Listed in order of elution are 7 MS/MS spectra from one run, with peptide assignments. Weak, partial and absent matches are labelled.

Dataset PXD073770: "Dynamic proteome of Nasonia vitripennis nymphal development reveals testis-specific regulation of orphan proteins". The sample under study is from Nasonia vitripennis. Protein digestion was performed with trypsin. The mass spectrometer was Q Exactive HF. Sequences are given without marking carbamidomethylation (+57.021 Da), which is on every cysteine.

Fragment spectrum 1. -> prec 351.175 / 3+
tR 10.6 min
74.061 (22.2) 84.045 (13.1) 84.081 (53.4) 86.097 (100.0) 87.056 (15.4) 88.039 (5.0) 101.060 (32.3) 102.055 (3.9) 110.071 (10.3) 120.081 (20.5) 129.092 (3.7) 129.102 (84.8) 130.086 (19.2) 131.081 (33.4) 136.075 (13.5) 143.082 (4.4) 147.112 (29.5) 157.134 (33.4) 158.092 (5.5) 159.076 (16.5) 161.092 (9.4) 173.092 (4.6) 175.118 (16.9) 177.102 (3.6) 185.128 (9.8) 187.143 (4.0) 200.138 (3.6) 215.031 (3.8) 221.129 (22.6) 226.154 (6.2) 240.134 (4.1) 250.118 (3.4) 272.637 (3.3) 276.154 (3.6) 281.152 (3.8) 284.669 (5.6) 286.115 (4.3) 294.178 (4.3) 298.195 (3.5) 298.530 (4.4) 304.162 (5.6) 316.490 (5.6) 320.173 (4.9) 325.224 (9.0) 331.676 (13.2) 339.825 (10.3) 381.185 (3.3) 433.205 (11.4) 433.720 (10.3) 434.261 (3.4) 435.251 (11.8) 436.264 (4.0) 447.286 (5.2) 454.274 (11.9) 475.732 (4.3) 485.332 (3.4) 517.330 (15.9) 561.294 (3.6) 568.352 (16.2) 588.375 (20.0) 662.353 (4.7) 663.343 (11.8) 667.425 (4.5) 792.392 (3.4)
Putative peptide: NAGFTKEER
Match probability: 80%
Runners-up: something else (confidence 20%)
Observed mass: 1050.503 Da
What each peak is: 84.081 is imm(K-NH3), 74.061 is imm(T), 120.081 is imm(F), 175.118 is y1, 87.056 is a1, 331.676 is y5(2+), 84.045 is imm(E-H2O), 433.205 is y3, 433.720 is y7(2+), 304.162 is y2, 158.092 is a2, 662.353 is y5, 102.055 is imm(E), 281.152 is y4(2+), 561.294 is y4, 792.392 is y6-NH3, 272.637 is y4-NH3(2+)

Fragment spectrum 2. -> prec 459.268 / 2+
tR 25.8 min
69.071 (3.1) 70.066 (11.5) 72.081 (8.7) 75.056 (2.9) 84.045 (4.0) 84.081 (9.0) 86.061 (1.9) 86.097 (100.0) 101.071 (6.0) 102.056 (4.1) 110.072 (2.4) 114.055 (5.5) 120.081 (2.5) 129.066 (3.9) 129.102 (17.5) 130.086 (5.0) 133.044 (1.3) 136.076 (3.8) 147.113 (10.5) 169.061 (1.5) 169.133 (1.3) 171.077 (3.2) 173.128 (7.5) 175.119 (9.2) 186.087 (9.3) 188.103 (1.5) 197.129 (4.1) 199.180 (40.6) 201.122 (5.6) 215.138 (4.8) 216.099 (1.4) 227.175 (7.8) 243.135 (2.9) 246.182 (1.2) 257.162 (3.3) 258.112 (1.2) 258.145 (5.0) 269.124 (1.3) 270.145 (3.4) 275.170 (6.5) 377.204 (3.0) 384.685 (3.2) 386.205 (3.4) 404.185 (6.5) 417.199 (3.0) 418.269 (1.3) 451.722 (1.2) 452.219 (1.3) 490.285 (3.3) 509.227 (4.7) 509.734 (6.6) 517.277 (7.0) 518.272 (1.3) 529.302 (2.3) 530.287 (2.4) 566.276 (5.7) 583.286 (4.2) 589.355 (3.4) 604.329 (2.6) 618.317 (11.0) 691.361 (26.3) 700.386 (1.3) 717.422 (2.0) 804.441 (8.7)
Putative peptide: ISQVLTEK
Match probability: 95%
Matched intensity: 46%; Cleavages seen: 6 of 7; Observed mass: 916.521 Da
What each peak is: 86.097 is imm(L/I), 129.102 is y1-H2O, 147.113 is y1, 84.081 is imm(K-NH3), 72.081 is imm(V), 804.441 is y7, 173.128 is a2, 101.071 is imm(Q), 201.122 is b2, 130.086 is y1-NH3, 258.145 is y2-H2O, 102.056 is imm(E), 84.045 is imm(E-H2O), 589.355 is y5, 490.285 is y4, 377.204 is y3, 717.422 is y6, 700.386 is y6-NH3

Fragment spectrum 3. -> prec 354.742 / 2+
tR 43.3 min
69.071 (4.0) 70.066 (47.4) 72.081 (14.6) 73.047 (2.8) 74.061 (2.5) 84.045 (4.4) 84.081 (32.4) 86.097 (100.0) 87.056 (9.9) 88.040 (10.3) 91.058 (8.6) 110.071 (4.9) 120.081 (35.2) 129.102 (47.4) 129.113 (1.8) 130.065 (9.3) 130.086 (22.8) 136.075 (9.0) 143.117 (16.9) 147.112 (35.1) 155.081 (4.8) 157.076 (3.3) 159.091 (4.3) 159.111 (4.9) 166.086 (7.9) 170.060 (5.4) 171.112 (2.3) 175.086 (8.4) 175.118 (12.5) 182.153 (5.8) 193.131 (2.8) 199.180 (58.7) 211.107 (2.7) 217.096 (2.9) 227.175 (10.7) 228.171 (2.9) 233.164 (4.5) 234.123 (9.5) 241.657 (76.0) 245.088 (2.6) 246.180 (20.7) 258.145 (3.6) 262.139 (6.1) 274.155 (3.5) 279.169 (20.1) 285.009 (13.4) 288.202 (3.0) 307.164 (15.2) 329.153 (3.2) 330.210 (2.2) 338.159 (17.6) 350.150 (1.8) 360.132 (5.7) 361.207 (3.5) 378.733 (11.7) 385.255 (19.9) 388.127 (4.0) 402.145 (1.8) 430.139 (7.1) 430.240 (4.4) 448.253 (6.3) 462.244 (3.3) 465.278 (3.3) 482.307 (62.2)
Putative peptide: no confident match
Observed mass: 707.469 Da

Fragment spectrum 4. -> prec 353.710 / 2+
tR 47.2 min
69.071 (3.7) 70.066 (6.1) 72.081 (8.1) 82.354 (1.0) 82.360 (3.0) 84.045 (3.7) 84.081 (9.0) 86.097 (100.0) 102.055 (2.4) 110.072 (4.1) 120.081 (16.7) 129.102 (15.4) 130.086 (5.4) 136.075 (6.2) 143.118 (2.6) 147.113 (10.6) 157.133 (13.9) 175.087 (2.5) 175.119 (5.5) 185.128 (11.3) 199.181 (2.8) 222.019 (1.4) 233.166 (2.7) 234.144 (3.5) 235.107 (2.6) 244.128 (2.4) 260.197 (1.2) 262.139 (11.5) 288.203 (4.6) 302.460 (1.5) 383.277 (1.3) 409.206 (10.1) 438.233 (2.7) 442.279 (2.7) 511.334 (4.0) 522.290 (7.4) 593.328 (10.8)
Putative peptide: no peptide assigned
Observed mass: 705.405 Da

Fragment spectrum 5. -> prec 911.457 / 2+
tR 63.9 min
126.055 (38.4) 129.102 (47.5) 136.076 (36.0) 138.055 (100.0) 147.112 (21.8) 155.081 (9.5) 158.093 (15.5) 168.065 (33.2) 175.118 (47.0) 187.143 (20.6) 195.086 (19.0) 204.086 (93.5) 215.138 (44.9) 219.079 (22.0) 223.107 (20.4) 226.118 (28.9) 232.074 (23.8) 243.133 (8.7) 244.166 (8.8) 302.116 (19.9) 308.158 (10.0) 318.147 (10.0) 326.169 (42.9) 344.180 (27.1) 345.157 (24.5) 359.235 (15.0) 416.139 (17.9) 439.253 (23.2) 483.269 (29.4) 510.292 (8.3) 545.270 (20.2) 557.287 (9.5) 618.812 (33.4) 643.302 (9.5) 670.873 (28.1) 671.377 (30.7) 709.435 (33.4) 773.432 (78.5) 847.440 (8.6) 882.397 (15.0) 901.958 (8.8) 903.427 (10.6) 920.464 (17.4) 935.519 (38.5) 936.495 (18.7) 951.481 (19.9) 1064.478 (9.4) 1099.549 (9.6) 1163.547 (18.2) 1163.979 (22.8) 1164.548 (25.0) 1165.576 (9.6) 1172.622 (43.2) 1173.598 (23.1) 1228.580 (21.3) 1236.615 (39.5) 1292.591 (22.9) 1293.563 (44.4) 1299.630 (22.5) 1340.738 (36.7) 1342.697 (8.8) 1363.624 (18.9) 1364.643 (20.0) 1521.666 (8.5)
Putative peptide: unknown
Observed mass: 1820.899 Da

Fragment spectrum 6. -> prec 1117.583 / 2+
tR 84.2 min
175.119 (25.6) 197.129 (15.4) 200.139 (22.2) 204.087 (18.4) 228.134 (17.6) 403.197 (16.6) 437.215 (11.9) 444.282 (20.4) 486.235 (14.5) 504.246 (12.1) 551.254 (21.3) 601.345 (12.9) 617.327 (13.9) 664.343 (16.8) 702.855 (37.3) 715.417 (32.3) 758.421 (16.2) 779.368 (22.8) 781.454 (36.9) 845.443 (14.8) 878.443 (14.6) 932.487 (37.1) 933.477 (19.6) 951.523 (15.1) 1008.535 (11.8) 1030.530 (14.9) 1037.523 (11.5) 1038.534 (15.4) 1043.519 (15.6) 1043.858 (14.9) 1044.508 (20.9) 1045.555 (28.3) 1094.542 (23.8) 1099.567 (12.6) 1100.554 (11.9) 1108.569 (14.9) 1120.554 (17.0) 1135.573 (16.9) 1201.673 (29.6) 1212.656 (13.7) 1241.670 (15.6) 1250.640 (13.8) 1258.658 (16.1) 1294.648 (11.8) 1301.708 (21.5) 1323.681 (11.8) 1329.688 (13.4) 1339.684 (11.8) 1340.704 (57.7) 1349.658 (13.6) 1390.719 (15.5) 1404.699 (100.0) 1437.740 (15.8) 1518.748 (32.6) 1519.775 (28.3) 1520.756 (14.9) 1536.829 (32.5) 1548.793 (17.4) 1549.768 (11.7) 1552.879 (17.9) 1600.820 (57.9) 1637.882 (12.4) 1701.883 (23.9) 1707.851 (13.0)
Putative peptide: no confident match
Observed mass: 2233.151 Da

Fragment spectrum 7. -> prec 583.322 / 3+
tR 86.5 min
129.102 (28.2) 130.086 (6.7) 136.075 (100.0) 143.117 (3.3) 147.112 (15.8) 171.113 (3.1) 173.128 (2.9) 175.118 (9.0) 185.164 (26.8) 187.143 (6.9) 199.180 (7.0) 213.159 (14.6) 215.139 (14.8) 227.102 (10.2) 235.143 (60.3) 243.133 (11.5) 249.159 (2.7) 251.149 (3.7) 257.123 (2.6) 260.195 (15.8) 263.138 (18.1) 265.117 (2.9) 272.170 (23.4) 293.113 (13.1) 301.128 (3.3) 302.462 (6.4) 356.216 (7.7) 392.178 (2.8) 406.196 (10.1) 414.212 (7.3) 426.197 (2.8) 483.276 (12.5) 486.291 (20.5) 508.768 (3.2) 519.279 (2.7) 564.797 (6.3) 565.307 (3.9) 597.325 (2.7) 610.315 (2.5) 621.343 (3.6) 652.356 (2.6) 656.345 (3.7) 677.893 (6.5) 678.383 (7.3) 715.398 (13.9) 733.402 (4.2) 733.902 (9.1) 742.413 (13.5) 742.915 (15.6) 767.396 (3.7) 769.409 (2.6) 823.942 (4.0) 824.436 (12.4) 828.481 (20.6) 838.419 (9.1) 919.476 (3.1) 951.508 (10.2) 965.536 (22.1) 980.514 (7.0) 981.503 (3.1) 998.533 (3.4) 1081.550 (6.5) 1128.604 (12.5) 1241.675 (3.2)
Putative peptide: unknown
Observed mass: 1746.944 Da
Seems to contain ions of: VYEILYHLTQPEIK, 3+, precursor 582.65. Ions: 147.112 is y1, 260.195 is y2, 263.138 is b2, 486.291 is y4, 715.398 is y6, 828.481 is y7, 965.536 is y8, 1128.604 is y9